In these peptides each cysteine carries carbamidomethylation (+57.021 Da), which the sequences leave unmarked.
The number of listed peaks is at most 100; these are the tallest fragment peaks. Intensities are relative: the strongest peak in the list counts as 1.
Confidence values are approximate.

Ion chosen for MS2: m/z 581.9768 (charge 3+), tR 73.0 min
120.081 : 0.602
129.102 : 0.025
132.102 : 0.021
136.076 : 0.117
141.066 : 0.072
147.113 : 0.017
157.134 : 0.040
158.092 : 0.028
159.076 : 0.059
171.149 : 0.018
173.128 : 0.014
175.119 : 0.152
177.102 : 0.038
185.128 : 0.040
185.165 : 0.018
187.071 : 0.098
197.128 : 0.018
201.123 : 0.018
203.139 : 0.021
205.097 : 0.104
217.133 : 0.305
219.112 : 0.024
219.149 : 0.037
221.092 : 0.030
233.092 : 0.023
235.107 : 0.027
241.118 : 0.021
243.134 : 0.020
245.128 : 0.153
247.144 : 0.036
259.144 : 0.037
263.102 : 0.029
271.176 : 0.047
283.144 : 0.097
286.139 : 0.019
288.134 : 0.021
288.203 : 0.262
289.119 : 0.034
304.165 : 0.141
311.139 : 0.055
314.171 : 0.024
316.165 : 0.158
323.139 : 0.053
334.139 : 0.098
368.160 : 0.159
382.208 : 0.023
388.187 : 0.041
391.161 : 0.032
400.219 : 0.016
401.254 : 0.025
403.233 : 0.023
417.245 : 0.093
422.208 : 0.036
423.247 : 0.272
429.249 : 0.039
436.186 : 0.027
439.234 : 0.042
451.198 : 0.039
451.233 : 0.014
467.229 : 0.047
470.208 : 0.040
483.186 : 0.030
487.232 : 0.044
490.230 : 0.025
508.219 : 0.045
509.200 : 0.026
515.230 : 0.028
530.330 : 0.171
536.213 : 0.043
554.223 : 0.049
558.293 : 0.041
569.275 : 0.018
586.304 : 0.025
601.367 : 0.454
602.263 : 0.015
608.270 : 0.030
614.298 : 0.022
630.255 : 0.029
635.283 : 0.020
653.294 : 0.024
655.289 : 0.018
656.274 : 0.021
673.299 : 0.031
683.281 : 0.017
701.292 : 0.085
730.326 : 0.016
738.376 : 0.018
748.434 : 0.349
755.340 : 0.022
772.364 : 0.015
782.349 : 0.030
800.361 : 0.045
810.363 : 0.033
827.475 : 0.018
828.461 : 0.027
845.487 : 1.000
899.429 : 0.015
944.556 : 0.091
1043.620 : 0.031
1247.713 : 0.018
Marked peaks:
- 175.119: y1
- 288.203: y2
- 417.245: y3
- 530.330: y4
- 601.367: y5
- 748.434: y6
- 845.487: y7
- 423.247: y7 2+
- 944.556: y8
- 1043.620: y9
- 1247.713: y11
- 558.293: y14 3+
- 187.071: b2
- 334.139: b3
- 554.223: b5
- 701.292: b6
- 800.361: b7
- 899.429: b8
- 158.092: y1-NH3
- 271.176: y2-NH3
- 400.219: y3-NH3
- 827.475: y7-H2O
- 828.461: y7-NH3
- 536.213: b5-H2O
- 683.281: b6-H2O
- 782.349: b7-H2O
- 159.076: a2
- 673.299: a6
- 772.364: a7
- 157.134: int(AI-CO)
- 177.102: int(GF-CO)
- 185.128: int(AI)
- 197.128: int(VP)
- 205.097: int(GF)
- 217.133: int(PF-CO)
- 219.112: int(FA)
- 219.149: int(FV-CO)
- 221.092: int(YG)
- 235.107: int(DF-CO)
- 243.134: int(IE)
- 245.128: int(PF)
- 247.144: int(FV)
- 263.102: int(DF)
- 283.144: int(FY-CO)
- 304.165: int(GFV)
- 311.139: int(FY)
- 314.171: int(AIE)
- 316.165: int(PFA)
- 368.160: int(FYG)
- 403.233: int(GFVV)
- 429.249: int(PFAI)
- 467.229: int(YGFV)
- 483.186: int(DFYG)
- 515.230: int(FYGF)
- 120.081: immonium F
- 136.076: immonium Y
Peptide: ADFYGFVVPFAIELR (99%)
Precursor error: +3.1 ppm; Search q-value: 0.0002; Organism: Acetivibrio thermocellus; Measured neutral mass: 1742.909 Da; Order taken from the database: none

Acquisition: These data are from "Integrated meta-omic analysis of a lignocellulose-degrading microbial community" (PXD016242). The sample: organism: SEM1b microbial consortium (Ruminiclostridium thermocellum, Coprothermobacter proteolyticus, Methanothermobacter thermautotrophicus and others); material: cells from culture; medium: spruce cellulose medium; time: 23 h. The enzyme used for digestion was trypsin. Spectra were recorded on Q Exactive using HCD fragmentation.